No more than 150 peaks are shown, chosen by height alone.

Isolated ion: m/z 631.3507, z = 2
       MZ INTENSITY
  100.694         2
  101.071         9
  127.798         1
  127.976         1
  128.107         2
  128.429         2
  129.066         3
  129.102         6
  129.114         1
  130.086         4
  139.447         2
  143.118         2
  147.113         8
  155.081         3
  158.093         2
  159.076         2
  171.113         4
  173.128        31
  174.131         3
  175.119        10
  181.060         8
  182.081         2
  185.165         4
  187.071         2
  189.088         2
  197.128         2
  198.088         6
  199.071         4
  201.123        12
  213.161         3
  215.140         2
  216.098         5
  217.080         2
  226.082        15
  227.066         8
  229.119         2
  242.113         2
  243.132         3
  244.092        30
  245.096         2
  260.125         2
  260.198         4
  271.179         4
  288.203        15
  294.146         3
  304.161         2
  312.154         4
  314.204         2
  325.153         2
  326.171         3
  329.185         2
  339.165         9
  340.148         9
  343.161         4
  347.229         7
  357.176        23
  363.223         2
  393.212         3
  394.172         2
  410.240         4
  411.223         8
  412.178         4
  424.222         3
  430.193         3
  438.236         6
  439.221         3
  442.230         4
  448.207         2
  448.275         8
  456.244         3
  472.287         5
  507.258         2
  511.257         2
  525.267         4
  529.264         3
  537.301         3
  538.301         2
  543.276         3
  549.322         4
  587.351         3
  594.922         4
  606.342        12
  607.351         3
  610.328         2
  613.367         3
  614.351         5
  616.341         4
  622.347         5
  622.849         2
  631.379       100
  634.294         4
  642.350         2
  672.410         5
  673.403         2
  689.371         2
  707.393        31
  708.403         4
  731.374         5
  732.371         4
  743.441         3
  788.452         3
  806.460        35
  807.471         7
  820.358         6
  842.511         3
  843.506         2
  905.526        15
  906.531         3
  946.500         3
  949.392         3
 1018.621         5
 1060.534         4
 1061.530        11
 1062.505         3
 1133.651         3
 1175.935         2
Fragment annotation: 147.113: y1 +K, 260.198: y2 +I, 347.229: y3 +S, 448.275: y4 +T, 549.322: y5 +T, 606.342: y6 +G, 707.393: y7 +T, 806.460: y8 +V, 905.526: y9 +V, 1018.621: y10 +L, 1133.651: y11 +D, 244.092: b2 +QD, 357.176: b3 +L, 456.244: b4 +V, 129.102: y1-H2O, 130.086: y1-NH3, 689.371: y7-H2O, 788.452: y8-H2O, 226.082: b2-H2O, 227.066: b2-NH3, 339.165: b3-H2O, 340.148: b3-NH3, 438.236: b4-H2O, 439.221: b4-NH3, 537.301: b5-H2O, 101.071: a1, 216.098: a2, 329.185: a3, 622.347: parent-H2O²⁺, 159.076: int. TG, 173.128: int. VT-CO, 185.165: int. LV-CO, 189.088: int. TS, 201.123: int. VT, 213.161: int. LV, 229.119: int. DL, 242.113: int. TGT-H2O, 260.125: int. TGT, 174.131: int. VT-CO iso1, 245.096: b2 iso1, 538.301: b5-H2O iso1, 607.351: y6 iso1, 622.849: parent-H2O²⁺ iso1, 708.403: y7 iso1, 807.471: y8 iso1, 906.531: y9 iso1
Suggested sequence: QDLVVTGTTSIK - 0.99
Formula: C54H96N14O20 | Theoretical neutral mass: 1260.6925 Da | Mass error: -4.5 ppm | Bond coverage: 11 of 11 | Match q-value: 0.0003 | Order not fixed by the main ion series: none

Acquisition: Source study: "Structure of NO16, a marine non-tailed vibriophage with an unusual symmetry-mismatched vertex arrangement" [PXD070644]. The study covers Vibrio anguillarum and Elsinorevirus NO16. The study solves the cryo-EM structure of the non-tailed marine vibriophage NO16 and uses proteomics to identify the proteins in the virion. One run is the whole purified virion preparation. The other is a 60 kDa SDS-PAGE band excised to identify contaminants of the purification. Recorded for this sample: strain: NO16; material: purified virions; extract: S-Trap trypsin digestion; genome: MH730557. Proteins were subjected to digestion with trypsin. The spectra come from Orbitrap Exploris 240, and fragmentation was by HCD.